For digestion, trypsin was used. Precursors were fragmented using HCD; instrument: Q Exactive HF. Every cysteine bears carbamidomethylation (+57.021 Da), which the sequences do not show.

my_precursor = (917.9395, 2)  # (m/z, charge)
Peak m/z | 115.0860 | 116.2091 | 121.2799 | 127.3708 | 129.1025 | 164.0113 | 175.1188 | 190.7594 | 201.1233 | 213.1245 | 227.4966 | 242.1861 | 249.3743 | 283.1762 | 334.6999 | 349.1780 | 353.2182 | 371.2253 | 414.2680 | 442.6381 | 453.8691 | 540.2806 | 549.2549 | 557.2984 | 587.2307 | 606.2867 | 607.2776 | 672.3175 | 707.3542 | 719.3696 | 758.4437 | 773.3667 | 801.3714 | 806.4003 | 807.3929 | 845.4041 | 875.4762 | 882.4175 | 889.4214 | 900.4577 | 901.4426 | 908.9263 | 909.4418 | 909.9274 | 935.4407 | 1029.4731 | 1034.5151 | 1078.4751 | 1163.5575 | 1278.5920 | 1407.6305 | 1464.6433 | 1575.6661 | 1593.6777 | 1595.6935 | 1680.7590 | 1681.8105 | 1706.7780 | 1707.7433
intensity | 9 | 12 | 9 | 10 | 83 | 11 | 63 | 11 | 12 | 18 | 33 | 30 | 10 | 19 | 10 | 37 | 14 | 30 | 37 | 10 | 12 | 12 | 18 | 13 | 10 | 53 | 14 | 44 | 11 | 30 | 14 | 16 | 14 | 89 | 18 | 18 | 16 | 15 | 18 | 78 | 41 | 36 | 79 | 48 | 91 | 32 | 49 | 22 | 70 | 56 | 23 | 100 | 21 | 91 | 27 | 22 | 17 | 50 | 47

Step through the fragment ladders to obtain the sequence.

Neutral precursor mass: 1833.864 Da, from m/z 917.9395 at charge 2+.

y series, reading in from the C-terminus, initial value water plus a proton (19.018):
y1 175.1188: +156.1010 = R
y3 349.1780: +174.0592 = a gap consistent with S + S
y5 549.2549: +200.0769 = a gap that may be A + E (this step gives no order)
y6 606.2867: +57.0318 = G
y7 719.3696: +113.0829 = L/I
y8 806.4003: +87.0307 = S
y9 935.4407: +129.0404 = E
y10 1034.5151: +99.0744 = V
y11 1163.5575: +129.0424 = E
y12 1278.5920: +115.0345 = D
y13 1407.6305: +129.0385 = E
y14 1464.6433: +57.0128 = G
y15 1593.6777: +129.0344 = E
y16 1706.7780: +113.1003 = L/I
End of the y ladder to MH+: 128.09 = K

b series, read from the N-terminus, starting from a proton (1.007):
b2 242.1861: +241.1788 = a gap that may be K + L/I (this step gives no order)
b3 371.2253: +129.0392 = E
b ion 557.2984: +186.0731 = a gap that may be W, or A + D, or E + G (this step gives no order)
b ion 672.3175: +115.0191 = D
b ion 801.3714: +129.0539 = E
b ion 1029.4731: +228.1017 = a gap that may be D + L/I, or E + V, or M + P, or N + N (this step gives no order)

Sequence with mass gaps: KLEGEDEVESLG[gap 200.0769][gap 174.0592]R. I and L are not distinguished.

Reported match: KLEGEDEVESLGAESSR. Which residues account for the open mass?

The gap of 200.0769 is AE, calculated 200.080.
The gap of 174.0592 is SS, calculated 174.064.
The whole peptide comes to 1833.859 Da, against 1833.864 measured.

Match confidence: 0.99
Annotated peaks: 175.1188 = y1, 201.1233 = internal SL, 242.1861 = b2, 349.1780 = y3, 353.2182 = b3-H2O, 371.2253 = b3, 549.2549 = y5, 557.2984 = b5, 606.2867 = y6, 672.3175 = b6, 719.3696 = y7, 773.3667 = a7, 801.3714 = b7, 806.4003 = y8, 882.4175 = b8-H2O, 908.9263 = prec-H2O++, 935.4407 = y9, 1029.4731 = b9, 1034.5151 = y10, 1163.5575 = y11, 1278.5920 = y12, 1407.6305 = y13, 1464.6433 = y14, 1575.6661 = y15-H2O, 1593.6777 = y15, 1706.7780 = y16